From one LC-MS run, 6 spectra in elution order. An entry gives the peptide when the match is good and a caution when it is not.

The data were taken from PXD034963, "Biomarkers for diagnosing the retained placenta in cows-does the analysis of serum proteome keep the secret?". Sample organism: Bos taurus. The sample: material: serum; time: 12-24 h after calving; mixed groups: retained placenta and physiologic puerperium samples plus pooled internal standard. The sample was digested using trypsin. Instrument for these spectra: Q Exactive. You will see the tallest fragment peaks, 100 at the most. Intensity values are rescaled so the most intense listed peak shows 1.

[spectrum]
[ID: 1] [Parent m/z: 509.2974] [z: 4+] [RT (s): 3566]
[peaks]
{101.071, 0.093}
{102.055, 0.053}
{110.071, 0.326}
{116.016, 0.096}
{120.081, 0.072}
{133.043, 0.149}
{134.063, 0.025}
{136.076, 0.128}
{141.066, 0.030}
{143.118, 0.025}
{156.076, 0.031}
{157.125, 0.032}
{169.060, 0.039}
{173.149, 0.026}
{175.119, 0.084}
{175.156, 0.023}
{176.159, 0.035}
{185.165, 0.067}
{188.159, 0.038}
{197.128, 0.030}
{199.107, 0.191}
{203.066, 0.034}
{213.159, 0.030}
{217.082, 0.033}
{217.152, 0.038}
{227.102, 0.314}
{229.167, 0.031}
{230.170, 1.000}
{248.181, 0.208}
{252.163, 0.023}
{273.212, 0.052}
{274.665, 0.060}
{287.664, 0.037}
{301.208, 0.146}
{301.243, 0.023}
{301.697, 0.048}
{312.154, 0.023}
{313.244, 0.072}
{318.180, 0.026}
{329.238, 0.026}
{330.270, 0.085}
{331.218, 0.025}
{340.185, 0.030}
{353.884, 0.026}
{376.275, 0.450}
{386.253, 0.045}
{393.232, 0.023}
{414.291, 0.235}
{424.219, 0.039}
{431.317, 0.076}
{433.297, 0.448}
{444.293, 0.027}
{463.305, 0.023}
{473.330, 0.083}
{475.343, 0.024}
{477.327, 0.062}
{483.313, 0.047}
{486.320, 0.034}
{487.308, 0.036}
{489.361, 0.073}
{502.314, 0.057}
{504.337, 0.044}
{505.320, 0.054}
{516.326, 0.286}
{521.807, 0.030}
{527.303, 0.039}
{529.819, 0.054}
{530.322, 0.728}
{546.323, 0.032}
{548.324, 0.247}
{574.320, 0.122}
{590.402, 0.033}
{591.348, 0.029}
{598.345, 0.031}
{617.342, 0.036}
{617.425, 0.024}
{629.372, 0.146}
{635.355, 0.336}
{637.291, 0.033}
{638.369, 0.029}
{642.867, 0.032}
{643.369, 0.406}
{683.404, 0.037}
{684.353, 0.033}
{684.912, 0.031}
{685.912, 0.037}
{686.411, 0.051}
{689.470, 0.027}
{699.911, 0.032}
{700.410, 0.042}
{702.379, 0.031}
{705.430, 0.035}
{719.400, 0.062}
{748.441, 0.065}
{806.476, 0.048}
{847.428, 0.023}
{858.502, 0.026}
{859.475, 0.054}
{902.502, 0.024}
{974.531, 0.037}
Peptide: [TMT6plex]-ALC[Carbamidomethyl]QK[TMT6plex]PEISN[Deamidated]GK[TMT6plex] as its M+1 isotope
How sure: fairly high, 90%
Calculated mass: 2032.1595 Da | Matched intensity: 54% | Bond coverage: 10 of 11
Identified fragments:
101.07 imm(Q)
102.06 imm(E)
133.04 imm(C(cam))
217.15 y2^2
230.17 intact tag
273.21 a1
274.67 y3^2
301.21 b1
318.18 y4^2
340.19 int(PEI)
376.28 y1
414.29 b2
433.30 y2
521.81 b5-17^2
530.32 b5^2
546.32 a3
548.32 y3
574.32 b3
617.34 y4-18
635.36 y4
643.37 b7^2
699.91 b8^2
700.41 b8^2+i
702.38 b4
748.44 y5
859.48 y6-18
974.53 y7

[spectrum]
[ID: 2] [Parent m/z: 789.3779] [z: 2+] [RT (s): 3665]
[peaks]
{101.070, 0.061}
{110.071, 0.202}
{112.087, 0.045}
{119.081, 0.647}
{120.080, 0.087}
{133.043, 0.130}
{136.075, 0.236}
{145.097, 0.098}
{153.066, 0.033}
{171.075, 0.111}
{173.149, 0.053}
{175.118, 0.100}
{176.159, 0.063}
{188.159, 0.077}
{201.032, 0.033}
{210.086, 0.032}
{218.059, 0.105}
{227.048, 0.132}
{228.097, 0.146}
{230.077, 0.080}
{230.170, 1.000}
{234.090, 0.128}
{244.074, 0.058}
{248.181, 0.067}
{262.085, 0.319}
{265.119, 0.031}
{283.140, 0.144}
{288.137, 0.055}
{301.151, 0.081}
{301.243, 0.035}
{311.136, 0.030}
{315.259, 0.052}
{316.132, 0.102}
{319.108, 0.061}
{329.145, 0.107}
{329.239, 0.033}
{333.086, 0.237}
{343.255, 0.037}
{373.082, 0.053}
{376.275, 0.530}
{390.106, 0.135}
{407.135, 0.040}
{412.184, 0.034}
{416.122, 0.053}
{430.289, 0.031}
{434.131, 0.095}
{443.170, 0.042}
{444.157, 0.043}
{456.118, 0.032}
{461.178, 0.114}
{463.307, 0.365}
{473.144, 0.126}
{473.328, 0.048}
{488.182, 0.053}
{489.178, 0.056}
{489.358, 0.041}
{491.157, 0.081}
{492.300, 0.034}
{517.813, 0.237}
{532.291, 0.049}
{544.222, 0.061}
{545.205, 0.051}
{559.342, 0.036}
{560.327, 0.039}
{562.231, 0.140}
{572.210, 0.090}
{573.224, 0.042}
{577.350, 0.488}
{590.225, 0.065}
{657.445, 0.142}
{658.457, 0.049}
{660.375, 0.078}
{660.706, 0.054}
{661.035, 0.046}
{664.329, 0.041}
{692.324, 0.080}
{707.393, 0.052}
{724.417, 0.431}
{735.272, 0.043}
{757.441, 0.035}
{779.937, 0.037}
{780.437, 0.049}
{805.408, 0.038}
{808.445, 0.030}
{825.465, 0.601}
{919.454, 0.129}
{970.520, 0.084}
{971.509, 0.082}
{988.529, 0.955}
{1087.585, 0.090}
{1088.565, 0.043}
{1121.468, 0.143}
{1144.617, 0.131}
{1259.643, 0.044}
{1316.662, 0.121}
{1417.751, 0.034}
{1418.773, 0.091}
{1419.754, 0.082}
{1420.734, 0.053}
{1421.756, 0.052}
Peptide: TC[Carbamidomethyl]GDGVYTFNSK[TMT6plex]
How sure: high, 99%
Calculated mass: 1576.7394 Da | Matched intensity: 61% | Bond coverage: 10 of 11
Identified fragments:
120.08 imm(F)
133.04 imm(C(cam))
136.08 imm(Y)
218.06 int(C[Carbamidomethyl]G)
230.08 int(GDG)
230.17 intact tag
234.09 a2
244.07 b2-18
262.09 b2
265.12 int(YT)
319.11 b3
329.15 int(GDGV)
333.09 int(C[Carbamidomethyl]GD)
376.28 y1
390.11 int(C[Carbamidomethyl]GDG)
412.18 int(YTF)
416.12 b4-18
434.13 b4
463.31 y2
473.14 b5-18
491.16 b5
559.34 y3-18
560.33 y3-17
562.23 a6
572.21 b6-18
577.35 y3
590.23 b6
707.39 y4-17
724.42 y4
735.27 b7-18
808.45 y5-17
825.47 y5
970.52 y6-18
971.51 y6-17
988.53 y6
1087.59 y7
1144.62 y8
1259.64 y9
1316.66 y10

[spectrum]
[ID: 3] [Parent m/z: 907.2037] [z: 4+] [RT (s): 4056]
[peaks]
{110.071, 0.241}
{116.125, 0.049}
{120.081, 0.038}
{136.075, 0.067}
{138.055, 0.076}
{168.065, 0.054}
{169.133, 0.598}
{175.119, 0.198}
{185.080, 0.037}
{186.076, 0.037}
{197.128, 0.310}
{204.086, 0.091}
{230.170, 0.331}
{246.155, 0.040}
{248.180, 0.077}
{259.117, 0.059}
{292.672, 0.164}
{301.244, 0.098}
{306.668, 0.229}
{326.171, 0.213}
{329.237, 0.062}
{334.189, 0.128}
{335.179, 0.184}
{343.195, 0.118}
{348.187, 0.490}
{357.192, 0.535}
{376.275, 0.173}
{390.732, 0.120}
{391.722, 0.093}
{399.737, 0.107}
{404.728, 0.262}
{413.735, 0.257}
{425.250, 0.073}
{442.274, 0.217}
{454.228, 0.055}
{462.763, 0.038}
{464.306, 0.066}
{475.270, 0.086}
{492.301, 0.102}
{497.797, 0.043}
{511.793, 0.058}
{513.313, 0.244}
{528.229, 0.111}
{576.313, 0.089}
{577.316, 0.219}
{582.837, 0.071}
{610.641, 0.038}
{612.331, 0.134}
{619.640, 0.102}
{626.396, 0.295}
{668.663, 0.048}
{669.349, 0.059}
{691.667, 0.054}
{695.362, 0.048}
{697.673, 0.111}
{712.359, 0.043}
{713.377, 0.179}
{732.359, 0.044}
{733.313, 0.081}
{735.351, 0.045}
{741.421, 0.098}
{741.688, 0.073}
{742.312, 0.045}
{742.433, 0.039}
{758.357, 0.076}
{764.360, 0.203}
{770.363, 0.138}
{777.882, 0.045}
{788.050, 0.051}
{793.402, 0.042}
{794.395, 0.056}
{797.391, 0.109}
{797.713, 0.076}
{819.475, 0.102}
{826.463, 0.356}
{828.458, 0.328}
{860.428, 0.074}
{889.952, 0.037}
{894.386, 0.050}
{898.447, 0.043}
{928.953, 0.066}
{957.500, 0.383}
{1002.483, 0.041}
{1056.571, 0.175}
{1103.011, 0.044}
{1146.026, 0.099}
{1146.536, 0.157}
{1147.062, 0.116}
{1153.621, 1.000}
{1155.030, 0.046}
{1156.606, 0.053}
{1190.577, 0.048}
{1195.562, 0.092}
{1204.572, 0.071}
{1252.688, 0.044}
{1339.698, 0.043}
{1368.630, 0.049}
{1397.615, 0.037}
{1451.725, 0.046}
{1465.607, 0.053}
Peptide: [TMT6plex]-SGTHTLPVEQGDM[Oxidation]QGHFSMSVPVESDIAPVAR as its M+1 isotope
How sure: low, 40%
Other candidates: [TMT6plex]-SGTHTLPVEQGDMQGHFSM[Oxidation]SVPVESDIAPVAR as its M+1 isotope, low, 40%; [TMT6plex]-SGTHTLPVEQGDMQGH[Oxidation]FSMSVPVESDIAPVAR as its M+1 isotope, very low, 10%
The fragments leave the site open.
Identified fragments under the best match:
110.07 imm(H)
120.08 imm(F)
169.13 int(PV-28)
175.12 y1
197.13 int(PV)
230.17 intact tag
246.16 y2
306.67 b4^2
326.17 int(PVE)
348.19 b5-18^2
357.19 b5^2
404.73 b6-18^2
413.74 b6^2
425.25 y4-17
442.27 y4
454.23 int(PVEQ)
475.27 b3
511.79 b8^2
513.31 y5
528.23 int(PVESD)
576.31 b9^2
577.32 y11^2
612.33 b4
626.40 y6
695.36 b5-18
713.38 b5
741.42 y7
826.46 b6
828.46 y8
957.50 y9
1056.57 y10
1153.62 y11
1252.69 y12
1451.73 b12

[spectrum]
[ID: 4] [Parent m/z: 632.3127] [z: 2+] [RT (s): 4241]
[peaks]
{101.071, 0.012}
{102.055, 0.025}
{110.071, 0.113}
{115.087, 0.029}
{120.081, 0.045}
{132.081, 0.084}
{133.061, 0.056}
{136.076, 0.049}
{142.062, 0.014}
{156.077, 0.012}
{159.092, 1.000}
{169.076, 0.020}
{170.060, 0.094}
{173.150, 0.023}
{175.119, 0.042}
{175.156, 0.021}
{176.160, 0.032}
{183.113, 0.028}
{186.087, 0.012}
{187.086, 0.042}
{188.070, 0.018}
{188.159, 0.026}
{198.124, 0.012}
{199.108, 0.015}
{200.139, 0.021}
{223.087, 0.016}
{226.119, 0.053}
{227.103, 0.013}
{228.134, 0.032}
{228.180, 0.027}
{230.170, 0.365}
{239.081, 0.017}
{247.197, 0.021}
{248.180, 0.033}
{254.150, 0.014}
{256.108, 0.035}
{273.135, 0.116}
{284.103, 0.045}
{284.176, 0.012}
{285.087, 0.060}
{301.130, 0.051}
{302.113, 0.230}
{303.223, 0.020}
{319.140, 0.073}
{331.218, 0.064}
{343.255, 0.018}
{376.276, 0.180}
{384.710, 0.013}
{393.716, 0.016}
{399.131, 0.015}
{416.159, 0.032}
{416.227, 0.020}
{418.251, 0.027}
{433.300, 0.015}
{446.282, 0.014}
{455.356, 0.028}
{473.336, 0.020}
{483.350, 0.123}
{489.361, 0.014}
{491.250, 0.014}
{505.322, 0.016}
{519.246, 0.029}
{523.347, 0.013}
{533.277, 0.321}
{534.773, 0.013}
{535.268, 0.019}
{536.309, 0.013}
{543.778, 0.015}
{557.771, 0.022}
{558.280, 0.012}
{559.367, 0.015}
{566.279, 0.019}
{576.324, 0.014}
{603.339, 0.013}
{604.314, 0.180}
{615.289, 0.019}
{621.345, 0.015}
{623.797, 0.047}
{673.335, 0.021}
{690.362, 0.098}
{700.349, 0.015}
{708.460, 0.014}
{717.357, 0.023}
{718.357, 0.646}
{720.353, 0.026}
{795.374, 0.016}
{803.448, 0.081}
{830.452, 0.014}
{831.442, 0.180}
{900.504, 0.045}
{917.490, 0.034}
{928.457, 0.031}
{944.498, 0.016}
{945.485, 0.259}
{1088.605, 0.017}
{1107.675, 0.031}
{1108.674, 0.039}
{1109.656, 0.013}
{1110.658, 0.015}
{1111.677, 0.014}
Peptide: [TMT6plex]-TSDANINWN
How sure: high, 99%
Calculated mass: 1262.6094 Da | Matched intensity: 63% | Bond coverage: 8 of 8
Identified fragments:
133.06 y1
159.09 imm(W)
186.09 int(AN)
200.14 int(NI-28)
228.13 int(NI)
230.17 intact tag
301.13 y2-18
302.11 y2-17
303.22 a1
319.14 y2
331.22 b1
416.16 y3-17
418.25 b2
533.28 b3
576.32 a4
604.31 b4
623.80 prec-17^2
690.36 a5
700.35 b5-18
718.36 b5
803.45 a6
831.44 b6
917.49 a7
928.46 b7-17
945.49 b7

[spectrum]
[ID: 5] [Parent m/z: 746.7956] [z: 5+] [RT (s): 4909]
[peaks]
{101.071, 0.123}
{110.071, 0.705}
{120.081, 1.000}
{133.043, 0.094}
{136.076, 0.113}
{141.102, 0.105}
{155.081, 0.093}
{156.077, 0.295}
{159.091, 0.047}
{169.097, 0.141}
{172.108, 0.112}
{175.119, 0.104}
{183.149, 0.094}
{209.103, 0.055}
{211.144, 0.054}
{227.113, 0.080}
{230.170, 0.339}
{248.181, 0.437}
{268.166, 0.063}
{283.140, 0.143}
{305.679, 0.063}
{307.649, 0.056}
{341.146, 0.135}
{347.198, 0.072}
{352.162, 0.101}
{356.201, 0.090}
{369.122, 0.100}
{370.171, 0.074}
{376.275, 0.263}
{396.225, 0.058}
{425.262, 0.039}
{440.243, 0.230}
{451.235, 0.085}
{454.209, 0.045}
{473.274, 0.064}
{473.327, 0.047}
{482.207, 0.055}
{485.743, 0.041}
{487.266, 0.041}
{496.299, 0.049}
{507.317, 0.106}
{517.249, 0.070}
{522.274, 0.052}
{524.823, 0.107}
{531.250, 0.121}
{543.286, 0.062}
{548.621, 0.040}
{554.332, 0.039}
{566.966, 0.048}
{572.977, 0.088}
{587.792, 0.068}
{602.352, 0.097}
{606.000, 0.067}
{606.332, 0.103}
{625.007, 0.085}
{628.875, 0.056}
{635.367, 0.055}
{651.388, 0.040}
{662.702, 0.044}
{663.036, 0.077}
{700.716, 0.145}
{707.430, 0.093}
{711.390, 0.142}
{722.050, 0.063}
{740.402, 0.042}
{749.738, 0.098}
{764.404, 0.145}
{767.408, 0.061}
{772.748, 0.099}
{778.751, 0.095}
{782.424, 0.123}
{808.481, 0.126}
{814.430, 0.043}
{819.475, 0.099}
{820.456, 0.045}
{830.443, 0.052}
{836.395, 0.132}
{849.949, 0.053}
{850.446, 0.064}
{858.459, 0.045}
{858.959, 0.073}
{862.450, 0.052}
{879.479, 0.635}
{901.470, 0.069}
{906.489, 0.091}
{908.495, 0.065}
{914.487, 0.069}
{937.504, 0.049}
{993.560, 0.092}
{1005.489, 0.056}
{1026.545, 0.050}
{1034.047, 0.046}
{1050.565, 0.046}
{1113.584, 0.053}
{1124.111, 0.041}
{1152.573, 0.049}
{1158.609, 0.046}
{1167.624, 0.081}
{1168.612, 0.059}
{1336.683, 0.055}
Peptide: [TMT6plex]-YEIEHC[Carbamidomethyl]LANK[TMT6plex]VGLNFSPGQSFPASQAHLR as its M+1 isotope
How sure: high, 98%
Calculated mass: 3727.9299 Da | Matched intensity: 61% | Bond coverage: 21 of 28
Identified fragments:
101.07 imm(Q)
110.07 imm(H)
120.08 imm(F)
133.04 imm(C(cam))
136.08 imm(Y)
141.10 int(PA-28)
155.08 int(PG)
169.10 int(PA)
175.12 y1
209.10 int(AH)
230.17 intact tag
283.14 int(PGQ)
347.20 y6-18^2
356.20 y6^2
370.17 int(SPGQ)
425.26 y3
440.24 y8^2
451.24 b5^2
496.30 y4
522.27 b2
531.25 b6^2
572.98 b10^3
587.79 b7^2
606.00 b11^3
606.33 b11^3+i
625.01 b12^3
635.37 b3
662.70 b13^3
663.04 b13^3+i
700.72 b14^3
711.39 y6
749.74 b15^3
764.40 b4
778.75 b16^3
782.42 y7
849.95 b10-18^2
850.45 b10-17^2
858.96 b10^2
862.45 y8-17
879.48 y8
901.47 b5
908.50 b11^2
993.56 b13^2
1026.55 y9
1050.57 b14^2
1113.58 y10
1124.11 b15^2
1158.61 b16-18^2
1167.62 b16^2

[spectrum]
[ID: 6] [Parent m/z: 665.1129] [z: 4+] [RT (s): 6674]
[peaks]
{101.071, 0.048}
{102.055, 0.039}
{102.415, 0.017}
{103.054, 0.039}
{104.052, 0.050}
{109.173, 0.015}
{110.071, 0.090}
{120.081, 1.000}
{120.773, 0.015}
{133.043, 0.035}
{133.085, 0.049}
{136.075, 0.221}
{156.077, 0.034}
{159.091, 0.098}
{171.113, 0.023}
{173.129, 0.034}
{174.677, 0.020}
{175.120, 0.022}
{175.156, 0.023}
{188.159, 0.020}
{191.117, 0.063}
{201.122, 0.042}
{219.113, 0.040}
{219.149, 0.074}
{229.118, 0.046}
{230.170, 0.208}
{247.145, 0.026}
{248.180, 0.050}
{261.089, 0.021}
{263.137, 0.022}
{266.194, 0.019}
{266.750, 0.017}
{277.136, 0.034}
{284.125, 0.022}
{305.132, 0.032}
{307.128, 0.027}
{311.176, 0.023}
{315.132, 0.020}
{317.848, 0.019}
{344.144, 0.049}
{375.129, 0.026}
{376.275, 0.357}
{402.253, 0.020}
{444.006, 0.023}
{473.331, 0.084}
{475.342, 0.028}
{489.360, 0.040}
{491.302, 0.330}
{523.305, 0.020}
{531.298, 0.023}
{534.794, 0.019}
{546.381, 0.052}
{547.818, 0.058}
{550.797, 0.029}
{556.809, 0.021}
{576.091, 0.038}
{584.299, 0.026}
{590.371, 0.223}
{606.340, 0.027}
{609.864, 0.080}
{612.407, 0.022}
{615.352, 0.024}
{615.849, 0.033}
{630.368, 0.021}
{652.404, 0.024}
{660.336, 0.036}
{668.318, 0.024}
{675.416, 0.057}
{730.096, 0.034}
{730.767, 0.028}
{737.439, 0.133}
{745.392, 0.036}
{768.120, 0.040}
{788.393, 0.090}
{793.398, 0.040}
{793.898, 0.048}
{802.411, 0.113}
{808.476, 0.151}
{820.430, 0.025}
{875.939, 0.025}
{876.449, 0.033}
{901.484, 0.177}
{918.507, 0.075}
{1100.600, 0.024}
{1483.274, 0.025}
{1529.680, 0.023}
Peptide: ATEEQLK[TMT6plex]TVMENFVAFVDK[TMT6plex]
How sure: high, 99%
Calculated mass: 2656.4188 Da | Matched intensity: 57% | Bond coverage: 9 of 18
Identified fragments:
101.07 imm(Q)
102.06 imm(E)
104.05 imm(M)
120.08 imm(F)
171.11 int(VA)
173.13 int(TV-28)
191.12 int(AF-28)
201.12 int(TV)
219.11 int(AF)
219.15 int(FV-28)
230.17 intact tag
247.15 int(FV)
261.09 int(ME)
284.13 b3-18
376.28 y1
491.30 y2
556.81 b8-18^2
590.37 y3
606.34 b9-18^2
615.35 b9^2
615.85 b9^2+i
737.44 y4
745.39 b11^2
793.90 b12-17^2
802.41 b12^2
808.48 y5
875.94 b13^2